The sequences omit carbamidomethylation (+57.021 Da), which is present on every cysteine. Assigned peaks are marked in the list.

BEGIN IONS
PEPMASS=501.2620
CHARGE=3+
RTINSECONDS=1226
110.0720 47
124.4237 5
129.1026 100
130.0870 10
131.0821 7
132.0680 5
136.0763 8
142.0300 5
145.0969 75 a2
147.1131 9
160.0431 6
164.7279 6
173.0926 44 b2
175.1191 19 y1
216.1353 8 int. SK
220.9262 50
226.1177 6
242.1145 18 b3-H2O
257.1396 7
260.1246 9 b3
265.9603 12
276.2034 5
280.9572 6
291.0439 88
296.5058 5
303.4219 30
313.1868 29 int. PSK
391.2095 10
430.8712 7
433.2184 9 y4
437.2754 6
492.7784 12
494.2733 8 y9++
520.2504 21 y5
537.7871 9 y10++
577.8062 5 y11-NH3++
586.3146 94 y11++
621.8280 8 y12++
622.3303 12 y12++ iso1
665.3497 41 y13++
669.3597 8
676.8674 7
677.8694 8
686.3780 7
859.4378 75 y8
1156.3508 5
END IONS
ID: TASAPSKPNKSGNSR
Probability correct: 0.99
PTMs: none | Elemental formula: C60H104N22O23 | Error: -0.2 ppm | Intensity explained: 50% | Cleavages seen: 9 of 14 | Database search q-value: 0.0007 | Protein match: Proteasomal ubiquitin receptor ADRM1 homolog (Dvir\GJ21528, A0A0Q9W2Z7) | Position in protein: 208-222 | Protein's organism: Drosophila virilis

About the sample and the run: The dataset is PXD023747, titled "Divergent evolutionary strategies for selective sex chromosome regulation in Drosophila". Organism of origin: Drosophila virilis. Recorded for this sample: treatment: FLAG pull-down of MSL2vir-FLAG; extract: anti-FLAG affinity purification, on-bead tryptic digest. Proteins were proteolysed with trypsin. The instrument in this experiment was Q Exactive HF; ions were fragmented by HCD.